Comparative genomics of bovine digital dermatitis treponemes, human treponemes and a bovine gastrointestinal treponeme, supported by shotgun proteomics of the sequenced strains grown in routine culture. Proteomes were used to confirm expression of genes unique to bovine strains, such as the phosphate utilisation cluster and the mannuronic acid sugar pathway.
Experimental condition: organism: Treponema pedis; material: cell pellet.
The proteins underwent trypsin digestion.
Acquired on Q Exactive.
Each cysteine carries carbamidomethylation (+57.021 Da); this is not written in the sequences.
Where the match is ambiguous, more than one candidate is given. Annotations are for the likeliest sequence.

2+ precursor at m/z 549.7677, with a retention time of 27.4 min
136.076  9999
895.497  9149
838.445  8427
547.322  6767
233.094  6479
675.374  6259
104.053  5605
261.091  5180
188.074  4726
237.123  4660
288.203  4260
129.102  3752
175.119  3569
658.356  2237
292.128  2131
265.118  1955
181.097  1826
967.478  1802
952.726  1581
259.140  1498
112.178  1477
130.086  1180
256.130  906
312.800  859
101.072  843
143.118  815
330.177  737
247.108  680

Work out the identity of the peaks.
175.12  y1 +R
547.32  y5
675.37  y6 +Q
838.45  y7 +Y
967.48  y8 +E
261.09  b2 +ME
259.14  y2-NH3
330.18  y3-NH3
658.36  y6-NH3
233.09  a2
292.13  internal-YQ
101.07  immonium Q
104.05  immonium M
136.08  immonium Y

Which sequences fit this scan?
MEYQVTATR (prob. 99%)

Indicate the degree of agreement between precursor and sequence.
The error is +3.0 ppm, given a calculated m/z of 549.7660.

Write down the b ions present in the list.
b2.

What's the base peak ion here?
The annotation at m/z 136.076 is immonium Y, which stands for the immonium ion of tyrosine.

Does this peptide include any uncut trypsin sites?
Zero missed sites.